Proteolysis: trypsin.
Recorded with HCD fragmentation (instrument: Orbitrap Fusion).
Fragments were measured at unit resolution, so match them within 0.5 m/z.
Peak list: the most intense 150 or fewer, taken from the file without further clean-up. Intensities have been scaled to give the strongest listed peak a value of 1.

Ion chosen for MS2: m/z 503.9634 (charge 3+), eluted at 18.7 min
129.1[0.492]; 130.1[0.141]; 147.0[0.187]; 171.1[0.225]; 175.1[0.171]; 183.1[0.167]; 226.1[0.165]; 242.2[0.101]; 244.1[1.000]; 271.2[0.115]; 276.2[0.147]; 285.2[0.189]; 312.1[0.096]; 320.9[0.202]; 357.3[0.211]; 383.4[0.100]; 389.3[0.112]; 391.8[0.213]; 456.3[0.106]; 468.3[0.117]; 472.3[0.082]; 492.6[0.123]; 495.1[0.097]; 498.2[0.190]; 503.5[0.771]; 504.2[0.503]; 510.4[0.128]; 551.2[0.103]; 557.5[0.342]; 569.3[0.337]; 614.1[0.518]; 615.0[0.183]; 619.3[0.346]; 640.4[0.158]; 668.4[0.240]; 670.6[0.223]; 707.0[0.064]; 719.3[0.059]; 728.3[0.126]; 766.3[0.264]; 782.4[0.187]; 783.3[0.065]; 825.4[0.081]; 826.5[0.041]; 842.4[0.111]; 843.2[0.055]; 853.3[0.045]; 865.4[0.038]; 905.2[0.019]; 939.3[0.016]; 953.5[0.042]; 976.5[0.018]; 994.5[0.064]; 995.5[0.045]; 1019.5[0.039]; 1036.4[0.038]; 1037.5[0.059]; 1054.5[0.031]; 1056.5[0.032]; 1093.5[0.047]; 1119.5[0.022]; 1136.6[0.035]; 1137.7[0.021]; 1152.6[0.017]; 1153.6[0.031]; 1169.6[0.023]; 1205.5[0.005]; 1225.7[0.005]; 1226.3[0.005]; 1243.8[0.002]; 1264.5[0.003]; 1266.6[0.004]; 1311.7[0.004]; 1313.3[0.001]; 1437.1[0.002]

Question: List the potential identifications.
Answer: PLRTTVNNGTVLPK
How sure: near certain, 99%
Other contenders: none

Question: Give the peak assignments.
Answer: 244.1 y2; 129.1 y1-H2O; 557.5 y5; 569.3 b5; 668.4 b6; 391.8 b7²⁺; 357.3 y3; 498.2 precursor-H2O³⁺; 285.2 b5²⁺; 147.0 y1; 782.4 b7; 183.1 a2; 226.1 y2-H2O; 640.4 a6; 728.3 y7; 468.3 b4; 842.4 y8; 456.3 y4; 551.2 b5-H2O; 783.3 b7 13C; 707.0 y13²⁺; 1037.5 b10-NH3; 843.2 y8 13C; 953.5 b9; 1136.6 b11-NH3; 1054.5 b10; 1153.6 b11; 1137.7 b11-NH3 13C; 1266.6 b12